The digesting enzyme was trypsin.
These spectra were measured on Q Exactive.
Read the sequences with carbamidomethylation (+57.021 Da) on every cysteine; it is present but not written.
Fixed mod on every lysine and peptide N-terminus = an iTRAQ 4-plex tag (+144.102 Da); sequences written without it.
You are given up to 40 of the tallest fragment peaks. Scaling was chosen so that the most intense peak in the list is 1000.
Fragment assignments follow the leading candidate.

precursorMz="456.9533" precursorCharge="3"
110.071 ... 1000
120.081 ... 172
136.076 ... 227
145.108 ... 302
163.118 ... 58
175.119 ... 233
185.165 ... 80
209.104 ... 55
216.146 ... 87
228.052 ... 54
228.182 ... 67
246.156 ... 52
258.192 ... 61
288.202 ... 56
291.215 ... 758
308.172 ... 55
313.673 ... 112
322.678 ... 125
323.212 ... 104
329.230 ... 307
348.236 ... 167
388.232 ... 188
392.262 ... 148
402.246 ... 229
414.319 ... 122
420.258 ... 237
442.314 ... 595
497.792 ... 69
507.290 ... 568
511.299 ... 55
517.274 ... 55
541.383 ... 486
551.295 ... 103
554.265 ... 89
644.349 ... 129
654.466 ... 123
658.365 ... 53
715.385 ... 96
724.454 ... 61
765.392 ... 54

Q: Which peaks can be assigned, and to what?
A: 291.215 (y1); 420.258 (y2); 507.290 (y3); 644.349 (y4); 322.678 (y4^2); 715.385 (y5); 216.146 (b1); 329.230 (b2); 442.314 (b3); 541.383 (b4); 654.466 (b5); 402.246 (y2-H2O); 313.673 (y4-H2O^2); 414.319 (a3); 209.104 (internal AH); 110.071 (H immonium); 145.108 (intact tag)

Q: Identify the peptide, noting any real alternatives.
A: ALIVLAHSEK [99%]

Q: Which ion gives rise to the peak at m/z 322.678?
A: The peak at m/z 322.678 is y4^2: the last 4 residues (HSEK), charge 2+.

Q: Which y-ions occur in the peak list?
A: y1, y2, y3, y4 and y5.

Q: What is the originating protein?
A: NAD(P)H dehydrogenase [quinone] 1 (Nqo1, Q64669), residues 6 to 15.